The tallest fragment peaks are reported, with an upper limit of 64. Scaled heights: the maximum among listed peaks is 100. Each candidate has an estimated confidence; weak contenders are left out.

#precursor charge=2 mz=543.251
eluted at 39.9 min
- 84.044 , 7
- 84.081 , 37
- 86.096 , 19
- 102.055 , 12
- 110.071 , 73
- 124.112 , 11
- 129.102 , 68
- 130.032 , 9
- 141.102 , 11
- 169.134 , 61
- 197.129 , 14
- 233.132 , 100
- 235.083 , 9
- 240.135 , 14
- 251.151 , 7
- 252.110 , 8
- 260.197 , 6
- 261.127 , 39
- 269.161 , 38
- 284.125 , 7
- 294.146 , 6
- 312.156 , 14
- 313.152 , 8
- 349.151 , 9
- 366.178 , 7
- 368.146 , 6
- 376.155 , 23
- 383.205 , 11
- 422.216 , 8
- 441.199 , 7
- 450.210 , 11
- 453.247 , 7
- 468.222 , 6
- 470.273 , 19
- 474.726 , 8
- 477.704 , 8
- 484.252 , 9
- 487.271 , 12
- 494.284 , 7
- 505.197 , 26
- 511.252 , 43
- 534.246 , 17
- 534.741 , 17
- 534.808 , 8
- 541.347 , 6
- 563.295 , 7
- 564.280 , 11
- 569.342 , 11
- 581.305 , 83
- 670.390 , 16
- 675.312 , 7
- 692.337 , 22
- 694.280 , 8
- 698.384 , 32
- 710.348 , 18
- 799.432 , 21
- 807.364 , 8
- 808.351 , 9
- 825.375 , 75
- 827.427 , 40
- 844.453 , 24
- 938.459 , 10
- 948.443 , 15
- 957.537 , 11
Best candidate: M[+15.9949]LDEPTNHL
Estimated probability: 0.99
Not ruled out: -
Mods: oxidation on M1
Chemical formula: C45H72N12O17S
Calculated monoisotopic mass: 1084.4859 Da
Explained intensity: 59%
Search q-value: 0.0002
From protein: ATP-binding cassette sub-family F member 1 (ABCF1, Q8NE71)
Residues: 474-482
Organism: Homo sapiens
Order not shown by the fragments: none
Marked peaks:
  269.161 y2
  383.205 y3
  484.252 y4
  581.305 y5
  710.348 y6
  825.375 y7
  938.459 y8
  261.127 b2
  376.155 b3
  505.197 b4
  477.704 b8++
  251.151 y2-H2O
  366.178 y3-NH3
  563.295 y5-H2O
  564.280 y5-NH3
  692.337 y6-H2O
  807.364 y7-H2O
  808.351 y7-NH3
  197.129 b2-CH4SO
  312.156 b3-CH4SO
  441.199 b4-CH4SO
  233.132 a2
  511.252 precursor-CH4SO++
  534.246 precursor-H2O++
  534.741 precursor-NH3++
  252.110 int(NH)
  313.152 int(PTN)
  450.210 int(PTNH)
  84.044 imm. E-H2O
  86.096 imm. L/I
  102.055 imm. E
  110.071 imm. H
Apparently also in the isolation window: RLAEVEEKL, 2+, precursor 543.81. Ions: y2 260.197, b4 470.273, b5 569.342, b6 698.384, b7 827.427

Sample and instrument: Sample from Homo sapiens. The sample: run type: fraction series; strain: SK-N-MC expressing HLA-A*02:01; material: cells; health: Ewing sarcoma; treatment: interferon gamma; dose: 100 IU/mL; time: 24 h; extract: HLA class I peptides (bb7.2 immunoprecipitation); fraction: 6. The peptides went into the measurement without being digested by a protease. Acquired on Orbitrap Fusion with HCD.